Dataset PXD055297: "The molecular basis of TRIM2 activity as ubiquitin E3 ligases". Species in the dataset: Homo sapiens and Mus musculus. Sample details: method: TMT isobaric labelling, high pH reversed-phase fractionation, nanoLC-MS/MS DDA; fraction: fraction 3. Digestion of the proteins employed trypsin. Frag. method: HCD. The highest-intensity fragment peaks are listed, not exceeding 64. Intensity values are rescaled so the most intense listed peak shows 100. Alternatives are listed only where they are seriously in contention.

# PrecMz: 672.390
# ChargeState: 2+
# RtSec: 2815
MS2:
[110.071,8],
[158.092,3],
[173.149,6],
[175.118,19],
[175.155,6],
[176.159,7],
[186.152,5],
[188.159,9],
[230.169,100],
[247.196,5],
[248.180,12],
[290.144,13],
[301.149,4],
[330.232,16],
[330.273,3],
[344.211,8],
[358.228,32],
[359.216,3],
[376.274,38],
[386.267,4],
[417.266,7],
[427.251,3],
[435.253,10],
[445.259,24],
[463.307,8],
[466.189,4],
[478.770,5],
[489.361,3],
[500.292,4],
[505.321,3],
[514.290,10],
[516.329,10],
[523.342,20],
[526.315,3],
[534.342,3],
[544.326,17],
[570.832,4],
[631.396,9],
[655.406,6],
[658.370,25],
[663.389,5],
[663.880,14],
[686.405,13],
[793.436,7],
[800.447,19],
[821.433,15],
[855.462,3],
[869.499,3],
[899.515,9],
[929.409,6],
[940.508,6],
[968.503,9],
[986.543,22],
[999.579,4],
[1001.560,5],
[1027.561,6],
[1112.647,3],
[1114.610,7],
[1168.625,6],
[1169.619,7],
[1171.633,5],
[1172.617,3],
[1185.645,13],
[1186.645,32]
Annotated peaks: 230.169 is intact tag | 301.149 is int. SVN | 330.232 is a1 | 358.228 is b1 | 376.274 is y1 | 417.266 is a2 | 427.251 is b2-H2O | 445.259 is b2 | 516.329 is a3 | 523.342 is y2 | 526.315 is b3-H2O | 544.326 is b3 | 658.370 is b4 | 663.389 is p-H2O^2+ | 663.880 is p-NH3^2+ | 686.405 is y3 | 793.436 is a5 | 800.447 is y4 | 821.433 is b5 | 899.515 is y5 | 940.508 is a6 | 968.503 is b6 | 986.543 is y6
Best candidate: [TMT6plex]-QSVNYFK[TMT6plex] [99%]
Theoretical neutral mass: 1342.7651 Da; Explained intensity: 60%; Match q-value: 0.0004; Precursor neutral mass: 1342.765 Da; Residues the ladder does not order: none